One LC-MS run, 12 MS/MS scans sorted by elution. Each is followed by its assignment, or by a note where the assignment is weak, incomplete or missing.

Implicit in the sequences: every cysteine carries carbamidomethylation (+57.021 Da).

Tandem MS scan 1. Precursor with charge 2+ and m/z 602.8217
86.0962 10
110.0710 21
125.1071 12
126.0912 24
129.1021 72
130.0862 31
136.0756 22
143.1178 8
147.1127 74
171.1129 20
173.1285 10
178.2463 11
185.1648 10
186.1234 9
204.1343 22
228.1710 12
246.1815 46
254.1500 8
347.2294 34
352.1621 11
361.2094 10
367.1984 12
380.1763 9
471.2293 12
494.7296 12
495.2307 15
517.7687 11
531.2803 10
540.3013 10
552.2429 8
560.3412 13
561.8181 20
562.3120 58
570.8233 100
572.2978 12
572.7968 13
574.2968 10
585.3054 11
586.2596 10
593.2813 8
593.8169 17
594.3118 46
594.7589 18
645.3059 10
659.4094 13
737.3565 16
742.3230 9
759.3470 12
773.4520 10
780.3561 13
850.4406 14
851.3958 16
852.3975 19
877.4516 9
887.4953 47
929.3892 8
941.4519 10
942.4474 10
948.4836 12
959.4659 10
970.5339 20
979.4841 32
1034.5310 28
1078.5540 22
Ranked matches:
1) [+42.0106]-KM[+15.9949]NNVNVTVK - strong
Molecular formula: C50H89N15O17S | Theoretical neutral mass: 1203.6282 Da | Intensity explained: 55% | Bond coverage: 9 of 9 | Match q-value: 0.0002
Fragment annotation: 147.11 is y1 +K, 246.18 is y2 +V, 347.23 is y3 +T, 560.34 is y5 +NV, 659.41 is y6 +V, 773.45 is y7 +N, 887.50 is y8 +N, 1034.53 is y9 +M[+15.9949], 517.77 is y9^2, 171.11 is b1 +[+42.0106]-K, 645.31 is b5, 759.35 is b6 +N, 380.18 is b6^2, 959.47 is b8 +VT, 129.10 is y1-H2O, 130.09 is y1-NH3, 228.17 is y2-H2O, 970.53 is y9-CH4SO, 254.15 is b2-CH4SO, 742.32 is b6-NH3, 941.45 is b8-H2O, 471.23 is b8-H2O^2, 143.12 is a1, 570.82 is precursor-CH4SO^2, 593.82 is precursor-H2O^2, 594.31 is precursor-NH3^2, 942.45 is b8-H2O iso1

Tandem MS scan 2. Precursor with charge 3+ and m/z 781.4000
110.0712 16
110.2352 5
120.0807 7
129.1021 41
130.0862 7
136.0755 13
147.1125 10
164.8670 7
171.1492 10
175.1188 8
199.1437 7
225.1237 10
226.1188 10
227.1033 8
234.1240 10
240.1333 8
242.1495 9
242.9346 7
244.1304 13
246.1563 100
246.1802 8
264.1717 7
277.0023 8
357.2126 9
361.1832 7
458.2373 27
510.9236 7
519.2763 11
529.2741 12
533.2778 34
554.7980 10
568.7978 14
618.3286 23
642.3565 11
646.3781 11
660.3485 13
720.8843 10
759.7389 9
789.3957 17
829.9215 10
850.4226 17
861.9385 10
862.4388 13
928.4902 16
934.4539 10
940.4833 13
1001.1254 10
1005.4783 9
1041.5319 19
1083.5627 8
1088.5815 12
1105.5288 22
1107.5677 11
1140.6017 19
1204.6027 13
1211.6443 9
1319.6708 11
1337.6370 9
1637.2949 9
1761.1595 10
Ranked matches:
1) KDIFNPVNHAVTSQM[+15.9949]IAPDAR picked at isotope +2 - very strong
Molecular formula: C101H162N30O32S | Theoretical neutral mass: 2339.1692 Da | Intensity explained: 58% | Bond coverage: 14 of 20 | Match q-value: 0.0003
Fragment annotation: 175.12 is y1 +R, 246.16 is y2 +A, 361.18 is y3 +D, 458.24 is y4 +P, 529.27 is y5 +A, 642.36 is y6 +I, 789.40 is y7 +M[+15.9949], 1105.53 is y10 +TSQ, 1204.60 is y11 +V, 861.94 is y16^2, 244.13 is b2 +KD, 357.21 is b3 +I, 618.33 is b5 +FN, 928.49 is b8 +PVN, 533.28 is b9^2 +H, 568.80 is b10^2 +A, 940.48 is y9-CH4SO, 1041.53 is y10-CH4SO, 1140.60 is y11-CH4SO, 1211.64 is y12-CH4SO, 226.12 is b2-H2O, 227.10 is b2-NH3, 1319.67 is b12-NH3, 660.35 is b12-NH3^2, 110.07 is immonium H, 120.08 is immonium F, 862.44 is y16^2 iso1

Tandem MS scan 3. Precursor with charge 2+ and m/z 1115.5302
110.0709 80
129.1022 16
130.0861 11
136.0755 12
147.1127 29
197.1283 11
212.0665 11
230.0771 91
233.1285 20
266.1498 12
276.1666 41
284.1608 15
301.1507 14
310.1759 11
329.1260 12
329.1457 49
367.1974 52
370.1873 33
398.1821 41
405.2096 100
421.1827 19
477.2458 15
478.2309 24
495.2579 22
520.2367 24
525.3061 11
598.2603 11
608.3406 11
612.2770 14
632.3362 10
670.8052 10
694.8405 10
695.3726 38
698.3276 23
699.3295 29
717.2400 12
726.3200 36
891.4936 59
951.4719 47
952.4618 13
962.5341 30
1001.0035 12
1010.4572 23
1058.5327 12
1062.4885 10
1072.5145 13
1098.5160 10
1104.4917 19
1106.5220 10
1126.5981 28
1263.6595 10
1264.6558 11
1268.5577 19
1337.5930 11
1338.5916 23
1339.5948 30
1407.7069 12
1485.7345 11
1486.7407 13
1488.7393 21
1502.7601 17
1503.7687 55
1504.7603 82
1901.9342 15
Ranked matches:
1) DNVPYHPEH[+15.9949]YAPVSLQGYK - weak
2) DNVPYHP[+15.9949]EHYAPVSLQGYK - very weak
Fragment annotation, assuming the first: 147.11 is y1 +K, 310.18 is y2 +Y, 367.20 is y3 +G, 495.26 is y4 +Q, 608.34 is y5 +L, 695.37 is y6 +S, 891.49 is y8 +PV, 962.53 is y9 +A, 1407.71 is y12 +EH[+15.9949]Y, 1504.76 is y13 +P, 1901.93 is y16 +PYH, 951.47 is y16^2, 1001.00 is y17^2 +V, 230.08 is b2 +DN, 329.15 is b3 +V, 726.32 is b6 +PYH, 1268.56 is b10, 1339.59 is b11 +A, 129.10 is y1-H2O, 130.09 is y1-NH3, 477.25 is y4-H2O, 478.23 is y4-NH3, 1486.74 is y13-H2O, 212.07 is b2-H2O, 301.15 is a3, 698.33 is a6, 1106.52 is precursor-H2O^2, 197.13 is int VP, 266.15 is int PVS-H2O, 284.16 is int PVS, 398.18 is int PYH, 525.31 is int PVSLQ, 110.07 is immonium H, 136.08 is immonium Y

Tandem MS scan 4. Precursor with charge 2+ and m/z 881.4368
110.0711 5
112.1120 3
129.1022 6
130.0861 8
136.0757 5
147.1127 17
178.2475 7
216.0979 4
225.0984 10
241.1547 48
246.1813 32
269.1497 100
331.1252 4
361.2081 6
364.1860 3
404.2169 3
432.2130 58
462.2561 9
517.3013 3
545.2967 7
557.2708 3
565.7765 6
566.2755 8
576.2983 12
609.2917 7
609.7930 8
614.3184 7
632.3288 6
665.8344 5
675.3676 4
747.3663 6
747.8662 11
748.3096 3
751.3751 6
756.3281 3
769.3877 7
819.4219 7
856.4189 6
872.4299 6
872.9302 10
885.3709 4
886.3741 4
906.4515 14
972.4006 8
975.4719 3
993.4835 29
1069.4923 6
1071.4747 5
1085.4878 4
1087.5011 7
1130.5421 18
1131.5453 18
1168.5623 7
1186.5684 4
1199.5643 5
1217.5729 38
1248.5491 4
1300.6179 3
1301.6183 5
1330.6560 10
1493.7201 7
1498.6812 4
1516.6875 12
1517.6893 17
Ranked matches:
1) [+26.0157]-ELYISHSSGSVNTDVK - strong
Theoretical neutral mass: 1760.8581 Da | Intensity explained: 91% | Bond coverage: 13 of 15 | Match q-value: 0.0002
Fragment annotation: 147.11 is y1 +K, 246.18 is y2 +V, 361.21 is y3 +D, 462.26 is y4 +T, 576.30 is y5 +N, 675.37 is y6 +V, 819.42 is y8 +GS, 906.45 is y9 +S, 993.48 is y10 +S, 1130.54 is y11 +H, 565.78 is y11^2, 1217.57 is y12 +S, 609.29 is y12^2, 1330.66 is y13 +I, 665.83 is y13^2, 1493.72 is y14 +Y, 747.37 is y14^2, 269.15 is b2 +[+26.0157]-EL, 432.21 is b3 +Y, 545.30 is b4 +I, 632.33 is b5 +S, 769.39 is b6 +H, 856.42 is b7 +S, 1087.50 is b10 +SGS, 1186.57 is b11 +V, 1300.62 is b12 +N, 1516.69 is b14 +TD, 129.10 is y1-H2O, 130.09 is y1-NH3, 975.47 is y10-H2O, 1199.56 is y12-H2O, 614.32 is b5-H2O, 751.38 is b6-H2O, 1069.49 is b10-H2O, 1168.56 is b11-H2O, 1498.68 is b14-H2O, 241.15 is a2, 404.22 is a3, 517.30 is a4, 872.43 is precursor-H2O^2, 872.93 is precursor-NH3^2, 216.10 is int NT, 225.10 is int SH, 331.13 is int NTD, 364.19 is int YIS, 110.07 is immonium H, 136.08 is immonium Y, 566.28 is y11^2 iso1, 609.79 is y12^2 iso1, 1131.55 is y11 iso1, 1301.62 is b12 iso1, 1517.69 is b14 iso1

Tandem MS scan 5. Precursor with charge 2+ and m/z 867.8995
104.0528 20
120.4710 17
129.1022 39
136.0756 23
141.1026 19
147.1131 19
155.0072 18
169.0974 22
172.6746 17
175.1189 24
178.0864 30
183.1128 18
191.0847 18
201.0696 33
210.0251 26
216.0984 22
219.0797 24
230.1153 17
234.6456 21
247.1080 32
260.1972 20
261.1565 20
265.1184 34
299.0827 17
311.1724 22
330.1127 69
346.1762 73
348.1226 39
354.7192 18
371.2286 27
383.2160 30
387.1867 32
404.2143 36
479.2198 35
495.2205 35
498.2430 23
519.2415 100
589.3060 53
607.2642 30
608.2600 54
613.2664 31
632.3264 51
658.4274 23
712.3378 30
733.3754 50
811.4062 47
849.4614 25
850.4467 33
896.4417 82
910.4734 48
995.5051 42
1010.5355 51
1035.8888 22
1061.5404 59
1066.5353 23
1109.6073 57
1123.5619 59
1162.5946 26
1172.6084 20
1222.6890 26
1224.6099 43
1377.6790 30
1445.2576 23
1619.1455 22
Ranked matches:
1) MSEYTGAVYTLN[+0.9840]QEK - very strong
Molecular formula: C75H115N17O28S | Theoretical neutral mass: 1733.7818 Da | Intensity explained: 38% | Bond coverage: 12 of 14 | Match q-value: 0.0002
Fragment annotation: 147.11 is y1 +K, 404.21 is y3 +QE, 519.24 is y4 +N[+0.9840], 632.33 is y5 +L, 733.38 is y6 +T, 896.44 is y7 +Y, 995.51 is y8 +V, 1066.54 is y9 +A, 1123.56 is y10 +G, 1224.61 is y11 +T, 219.08 is b2 +MS, 348.12 is b3 +E, 129.10 is y1-H2O, 387.19 is y3-NH3, 201.07 is b2-H2O, 330.11 is b3-H2O, 191.08 is a2, 230.12 is int TGA, 104.05 is immonium M, 136.08 is immonium Y

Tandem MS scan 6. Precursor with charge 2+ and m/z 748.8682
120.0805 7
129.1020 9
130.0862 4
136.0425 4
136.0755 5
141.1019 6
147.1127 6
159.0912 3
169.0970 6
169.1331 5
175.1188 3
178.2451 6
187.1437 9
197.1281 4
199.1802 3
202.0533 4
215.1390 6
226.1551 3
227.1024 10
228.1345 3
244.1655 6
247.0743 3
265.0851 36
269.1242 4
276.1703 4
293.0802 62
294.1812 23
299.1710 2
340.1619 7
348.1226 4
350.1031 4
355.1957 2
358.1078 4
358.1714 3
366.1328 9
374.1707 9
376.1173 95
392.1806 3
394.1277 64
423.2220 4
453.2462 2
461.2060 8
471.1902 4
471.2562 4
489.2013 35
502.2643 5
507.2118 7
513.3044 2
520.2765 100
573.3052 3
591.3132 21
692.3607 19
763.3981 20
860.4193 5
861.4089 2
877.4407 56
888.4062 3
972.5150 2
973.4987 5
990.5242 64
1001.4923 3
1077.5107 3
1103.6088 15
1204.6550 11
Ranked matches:
1) M[+31.9898]ETIINATAPEFK - strong
Molecular formula: C65H105N15O23S | Theoretical neutral mass: 1495.7228 Da | Intensity explained: 89% | Bond coverage: 11 of 12 | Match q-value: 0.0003 | Organism: Prevotella intermedia
Fragment annotation: 147.11 is y1 +K, 294.18 is y2 +F, 423.22 is y3 +E, 520.28 is y4 +P, 591.31 is y5 +A, 692.36 is y6 +T, 763.40 is y7 +A, 877.44 is y8 +N, 990.52 is y9 +I, 1103.61 is y10 +I, 1204.66 is y11 +T, 293.08 is b2 +M[+31.9898]E, 394.13 is b3 +T, 507.21 is b4 +I, 129.10 is y1-H2O, 130.09 is y1-NH3, 276.17 is y2-H2O, 502.26 is y4-H2O, 573.31 is y5-H2O, 860.42 is y8-NH3, 972.52 is y9-H2O, 973.50 is y9-NH3, 376.12 is b3-H2O, 489.20 is b4-H2O, 888.41 is b8-H2O, 136.04 is a1, 265.09 is a2, 366.13 is a3, 141.10 is int AP-CO, 169.10 is int AP, 187.14 is int TI-CO, 197.13 is int TI-H2O, 215.14 is int TI, 227.10 is int PE, 228.13 is int IN, 299.17 is int INA, 358.17 is int NATA, 374.17 is int PEF, 120.08 is immonium F

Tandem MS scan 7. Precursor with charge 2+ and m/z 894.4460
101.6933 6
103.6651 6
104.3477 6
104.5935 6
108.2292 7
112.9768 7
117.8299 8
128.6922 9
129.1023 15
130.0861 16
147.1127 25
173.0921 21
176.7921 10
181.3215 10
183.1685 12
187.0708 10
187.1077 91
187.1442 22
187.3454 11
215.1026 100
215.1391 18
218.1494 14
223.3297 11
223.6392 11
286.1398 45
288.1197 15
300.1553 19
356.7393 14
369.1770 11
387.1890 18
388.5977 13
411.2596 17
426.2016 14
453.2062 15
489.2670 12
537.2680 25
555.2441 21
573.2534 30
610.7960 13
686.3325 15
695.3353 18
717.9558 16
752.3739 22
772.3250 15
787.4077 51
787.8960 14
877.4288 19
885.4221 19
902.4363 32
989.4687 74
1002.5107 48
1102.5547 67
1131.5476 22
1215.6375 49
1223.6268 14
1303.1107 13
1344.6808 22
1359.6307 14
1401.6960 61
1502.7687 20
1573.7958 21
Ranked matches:
1) DVATGELLSDHIEW[+3.9949]AK - strong
Molecular formula: C78H122N20O28 | Theoretical neutral mass: 1786.8737 Da | Intensity explained: 66% | Bond coverage: 12 of 15 | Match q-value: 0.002
Fragment annotation: 147.11 is y1 +K, 218.15 is y2 +A, 537.27 is y4 +EW[+3.9949], 787.41 is y6 +HI, 902.44 is y7 +D, 989.47 is y8 +S, 1102.55 is y9 +L, 1215.64 is y10 +L, 1344.68 is y11 +E, 1401.70 is y12 +G, 1502.77 is y13 +T, 1573.80 is y14 +A, 215.10 is b2 +DV, 286.14 is b3 +A, 387.19 is b4 +T, 573.25 is b6 +GE, 686.33 is b7 +L, 129.10 is y1-H2O, 130.09 is y1-NH3, 369.18 is b4-H2O, 426.20 is b5-H2O, 555.24 is b6-H2O, 187.11 is a2, 173.09 is int AT, 187.07 is int GE, 288.12 is int TGE, 300.16 is int GEL, 453.21 is int LSDH

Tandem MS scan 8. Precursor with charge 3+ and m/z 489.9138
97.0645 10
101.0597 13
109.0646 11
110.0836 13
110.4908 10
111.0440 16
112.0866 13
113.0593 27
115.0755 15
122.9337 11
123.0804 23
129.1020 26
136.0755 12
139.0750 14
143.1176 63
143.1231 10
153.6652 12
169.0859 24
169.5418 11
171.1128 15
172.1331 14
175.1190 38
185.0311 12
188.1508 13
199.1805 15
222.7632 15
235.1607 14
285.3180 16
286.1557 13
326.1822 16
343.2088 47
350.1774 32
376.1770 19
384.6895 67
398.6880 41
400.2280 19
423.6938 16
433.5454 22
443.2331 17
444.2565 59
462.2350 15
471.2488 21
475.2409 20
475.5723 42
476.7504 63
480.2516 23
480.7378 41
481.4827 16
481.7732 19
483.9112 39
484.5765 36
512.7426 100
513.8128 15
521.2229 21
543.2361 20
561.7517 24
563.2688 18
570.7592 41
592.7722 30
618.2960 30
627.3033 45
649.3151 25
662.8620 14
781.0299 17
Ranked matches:
1) GLIVGFGNLDTPAR plus a calcium ion in place of two protons (+37.947 Da), site not determined - weak
Fragment annotation: 175.12 is y1 +R, 343.21 is y3 +PA, 444.26 is y4 +T, 543.24 is y10^2, 592.77 is y11^2 +V, 649.32 is y12^2 +I, 171.11 is b2 +GL, 326.18 is y3-NH3, 143.12 is a2, 483.91 is precursor-H2O^3, 112.09 is immonium R-NH3

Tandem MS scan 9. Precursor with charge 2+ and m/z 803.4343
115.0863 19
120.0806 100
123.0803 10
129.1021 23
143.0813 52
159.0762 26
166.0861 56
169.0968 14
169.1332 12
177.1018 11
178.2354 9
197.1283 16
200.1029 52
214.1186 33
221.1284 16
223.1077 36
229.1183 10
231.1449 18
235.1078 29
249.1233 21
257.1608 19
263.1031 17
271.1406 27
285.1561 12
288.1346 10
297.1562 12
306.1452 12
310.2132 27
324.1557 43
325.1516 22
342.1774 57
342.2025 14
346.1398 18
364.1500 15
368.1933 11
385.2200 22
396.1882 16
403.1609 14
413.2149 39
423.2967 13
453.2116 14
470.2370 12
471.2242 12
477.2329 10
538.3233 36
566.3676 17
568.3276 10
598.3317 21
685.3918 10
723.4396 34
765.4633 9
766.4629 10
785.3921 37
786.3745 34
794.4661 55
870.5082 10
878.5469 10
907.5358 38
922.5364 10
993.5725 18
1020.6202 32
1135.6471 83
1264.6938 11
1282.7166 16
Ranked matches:
1) AAAQAGKPVLLDFTGF - very strong
Molecular formula: C75H116N18O21 | Theoretical neutral mass: 1604.8562 Da | Intensity explained: 75% | Bond coverage: 12 of 15 | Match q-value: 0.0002 | Peptide ends: one end was not made by the enzyme
Fragment annotation: 166.09 is y1 +F, 223.11 is y2 +G, 324.16 is y3 +T, 471.22 is y4 +F, 1264.69 is y12, 143.08 is b2 +AA, 214.12 is b3 +A, 342.18 is b4 +Q, 413.21 is b5 +A, 470.24 is b6 +G, 598.33 is b7 +K, 907.54 is b10 +PVL, 1020.62 is b11 +L, 1135.65 is b12 +D, 568.33 is b12^2, 1282.72 is b13 +F, 306.15 is y3-H2O, 325.15 is b4-NH3, 396.19 is b5-NH3, 453.21 is b6-NH3, 115.09 is a2, 385.22 is a5, 159.08 is int TG, 169.13 is int PV-CO, 197.13 is int PV, 200.10 is int AQ, 221.13 is int FT-CO, 229.12 is int LD, 235.11 is int DF-CO, 249.12 is int FT, 257.16 is int AGK, 263.10 is int DF, 271.14 is int AAQ, 310.21 is int PVL, 342.20 is int LLD, 346.14 is int DFT-H2O, 364.15 is int DFT, 423.30 is int PVLL, 477.23 is int LDFT, 538.32 is int PVLLD, 685.39 is int PVLLDF, 120.08 is immonium F

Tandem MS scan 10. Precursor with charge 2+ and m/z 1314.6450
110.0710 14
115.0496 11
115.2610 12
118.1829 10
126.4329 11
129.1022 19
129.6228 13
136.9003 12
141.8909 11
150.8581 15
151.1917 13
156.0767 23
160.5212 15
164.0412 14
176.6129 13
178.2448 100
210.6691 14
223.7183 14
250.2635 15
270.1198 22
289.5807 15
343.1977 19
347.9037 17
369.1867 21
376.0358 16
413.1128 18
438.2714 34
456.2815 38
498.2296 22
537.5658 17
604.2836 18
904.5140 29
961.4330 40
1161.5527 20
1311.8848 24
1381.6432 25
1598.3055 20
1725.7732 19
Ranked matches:
1) VDKLTYALDEVGYSIAQTYEVNH - strong
Molecular formula: C118H178N28O40 | Theoretical neutral mass: 2627.2755 Da | Intensity explained: 39% | Bond coverage: 10 of 22 | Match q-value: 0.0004 | Peptide ends: one end was not made by the enzyme
Fragment annotation: 156.08 is y1 +H, 270.12 is y2 +N, 369.19 is y3 +V, 498.23 is y4 +E, 961.43 is y8, 1161.55 is y10 +SI, 1381.64 is y12 +GY, 343.20 is b3 +VDK, 456.28 is b4 +L, 904.51 is b8, 438.27 is b4-H2O, 110.07 is immonium H

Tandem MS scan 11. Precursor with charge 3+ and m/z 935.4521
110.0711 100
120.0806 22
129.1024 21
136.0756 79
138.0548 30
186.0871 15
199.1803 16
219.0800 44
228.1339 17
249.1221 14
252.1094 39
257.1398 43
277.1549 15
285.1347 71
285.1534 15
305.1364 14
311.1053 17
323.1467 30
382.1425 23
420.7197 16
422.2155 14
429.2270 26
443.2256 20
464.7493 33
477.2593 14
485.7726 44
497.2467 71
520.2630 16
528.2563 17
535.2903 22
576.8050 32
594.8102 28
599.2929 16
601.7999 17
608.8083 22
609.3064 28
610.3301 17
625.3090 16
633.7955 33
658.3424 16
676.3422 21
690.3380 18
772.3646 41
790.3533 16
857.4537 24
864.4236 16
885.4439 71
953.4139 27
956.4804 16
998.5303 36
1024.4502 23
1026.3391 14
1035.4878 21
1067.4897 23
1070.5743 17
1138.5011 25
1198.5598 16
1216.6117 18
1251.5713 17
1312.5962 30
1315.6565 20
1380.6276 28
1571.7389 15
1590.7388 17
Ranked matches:
1) HFTKEEIIAM[+15.9949]YLNYFDYLHNAVG - very strong
Molecular formula: C131H186N30O37S | Theoretical neutral mass: 2803.3316 Da | Intensity explained: 62% | Bond coverage: 12 of 22 | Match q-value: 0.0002 | Peptide ends: one end was not made by the enzyme
Fragment annotation: 497.25 is y5, 249.12 is y5^2, 610.33 is y6 +L, 1035.49 is y9 +FDY, 1198.56 is y10 +Y, 1312.60 is y11 +N, 285.13 is b2 +HF, 772.36 is b6, 885.44 is b7 +I, 443.23 is b7^2, 998.53 is b8 +I, 535.29 is b9^2 +A, 1216.61 is b10 +M[+15.9949], 608.81 is b10^2, 690.34 is b11^2 +Y, 228.13 is y3-H2O, 1571.74 is y13-NH3, 625.31 is b5-H2O, 257.14 is a2, 857.45 is a7, 186.09 is int NA, 219.08 is int AM[+15.9949], 252.11 is int HN, 277.15 is int YL, 285.15 is int NAV, 311.11 is int M[+15.9949]Y, 323.15 is int HNA, 382.14 is int AM[+15.9949]Y, 422.22 is int HNAV, 528.26 is int YLHN, 110.07 is immonium H, 120.08 is immonium F, 136.08 is immonium Y, 609.31 is b10^2 iso1

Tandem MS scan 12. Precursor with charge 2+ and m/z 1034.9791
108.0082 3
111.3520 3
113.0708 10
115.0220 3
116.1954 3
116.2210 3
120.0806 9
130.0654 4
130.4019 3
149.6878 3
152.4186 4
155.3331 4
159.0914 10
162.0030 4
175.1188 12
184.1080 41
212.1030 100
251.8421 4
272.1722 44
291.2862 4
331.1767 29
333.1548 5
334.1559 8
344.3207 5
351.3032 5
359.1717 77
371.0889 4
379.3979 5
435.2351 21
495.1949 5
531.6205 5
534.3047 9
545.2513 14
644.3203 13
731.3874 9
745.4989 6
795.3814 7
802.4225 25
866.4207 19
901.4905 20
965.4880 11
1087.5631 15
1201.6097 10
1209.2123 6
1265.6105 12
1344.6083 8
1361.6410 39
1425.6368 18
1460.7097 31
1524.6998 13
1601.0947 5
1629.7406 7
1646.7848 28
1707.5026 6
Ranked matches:
1) [+26.0157]-NAFWVCNWVANM[+15.9949]VYPR - strong
Theoretical neutral mass: 2067.9448 Da | Intensity explained: 85% | Bond coverage: 12 of 15 | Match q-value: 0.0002
Fragment annotation: 175.12 is y1 +R, 272.17 is y2 +P, 435.24 is y3 +Y, 534.30 is y4 +V, 795.38 is y6 +NM[+15.9949], 866.42 is y7 +A, 965.49 is y8 +V, 1265.61 is y10 +NW, 1425.64 is y11 +C, 1524.70 is y12 +V, 212.10 is b2 +[+26.0157]-NA, 359.17 is b3 +F, 545.25 is b4 +W, 644.32 is b5 +V, 731.39 is y6-CH4SO, 802.42 is y7-CH4SO, 901.49 is y8-CH4SO, 1087.56 is y9-CH4SO, 1201.61 is y10-CH4SO, 1361.64 is y11-CH4SO, 1460.71 is y12-CH4SO, 1646.78 is y13-CH4SO, 113.07 is a1, 184.11 is a2, 331.18 is a3, 334.16 is int FW, 120.08 is immonium F, 159.09 is immonium W

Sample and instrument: Origin (species): Prevotella intermedia ATCC 25611 = DSM 20706. Sample conditions: strain: ATCC 25611. Digestion: trypsin. MS/MS acquired on Orbitrap Fusion Lumos.